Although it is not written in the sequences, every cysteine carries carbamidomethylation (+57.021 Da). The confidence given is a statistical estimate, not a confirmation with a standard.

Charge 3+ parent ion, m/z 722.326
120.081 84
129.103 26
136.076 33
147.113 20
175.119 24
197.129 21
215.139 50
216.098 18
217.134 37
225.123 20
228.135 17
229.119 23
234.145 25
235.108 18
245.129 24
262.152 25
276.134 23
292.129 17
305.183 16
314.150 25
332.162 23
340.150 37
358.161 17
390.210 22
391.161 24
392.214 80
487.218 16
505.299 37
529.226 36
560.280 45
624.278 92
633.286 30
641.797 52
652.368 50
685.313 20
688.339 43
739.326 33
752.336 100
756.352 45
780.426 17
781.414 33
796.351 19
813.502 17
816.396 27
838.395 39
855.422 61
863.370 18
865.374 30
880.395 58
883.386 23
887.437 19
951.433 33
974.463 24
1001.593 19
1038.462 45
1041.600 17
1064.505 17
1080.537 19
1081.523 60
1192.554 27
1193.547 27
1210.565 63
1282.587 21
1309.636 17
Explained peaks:
| m/z | ion |
|---|---|
| 175.12 | y1 +R |
| 262.15 | y2 +S |
| 390.21 | y3 +Q |
| 624.28 | y5 +SM[+15.9949] |
| 752.34 | y6 +Q |
| 880.40 | y7 +Q |
| 951.43 | y8 +A |
| 1038.46 | y9 +S |
| 1282.59 | y11 +PF |
| 641.80 | y11++ |
| 685.31 | y12++ +S |
| 358.16 | b3 +ELD |
| 633.29 | b5 +FQ |
| 796.35 | b6 +Y |
| 883.39 | b7 +S |
| 560.28 | y5-CH4SO |
| 688.34 | y6-CH4SO |
| 816.40 | y7-CH4SO |
| 863.37 | y7-NH3 |
| 887.44 | y8-CH4SO |
| 974.46 | y9-CH4SO |
| 225.12 | b2-H2O |
| 340.15 | b3-H2O |
| 487.22 | b4-H2O |
| 865.37 | b7-H2O |
| 215.14 | a2 |
| 216.10 | internal QS |
| 217.13 | internal PF-CO |
| 229.12 | internal LD |
| 235.11 | internal FS |
| 245.13 | internal PF |
| 276.13 | internal FQ |
| 292.13 | internal QY |
| 314.15 | internal SPF-H2O |
| 332.16 | internal SPF |
| 391.16 | internal DFQ |
| 120.08 | F immonium |
| 136.08 | Y immonium |
Sequences that fit:
1. ELDFQYSPFSAQQSM[+15.9949]QSR: firm
Modified residues: oxidation on M15
Calculated monoisotopic mass: 2163.9531 Da
Matched intensity: 60%
Backbone bonds with an ion: 12 of 17
Precursor neutral mass: 2163.956 Da
Order taken from the database: E1-D3, F4-Q5, P8-F9, S14-M15

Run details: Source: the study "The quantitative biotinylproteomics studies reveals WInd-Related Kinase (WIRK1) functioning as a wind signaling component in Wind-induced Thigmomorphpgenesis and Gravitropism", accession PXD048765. The sample was obtained from Arabidopsis thaliana. Arabidopsis transgenic plants expressing TurboID alone or fused to MKK1 or MKK2 were grown with biotin and estradiol, given a short wind treatment, and analysed by proximity-labeling biotinylproteomics with 15N/14N metabolic labeling. The aim was to find proteins near MKK1 and MKK2 in wind force signaling. The sample: material: aerial parts; treatment: wind 4 m/s for 5 min; genotype: MKK1-TurboID transgenic. Instrument of acquisition: Orbitrap Fusion Lumos.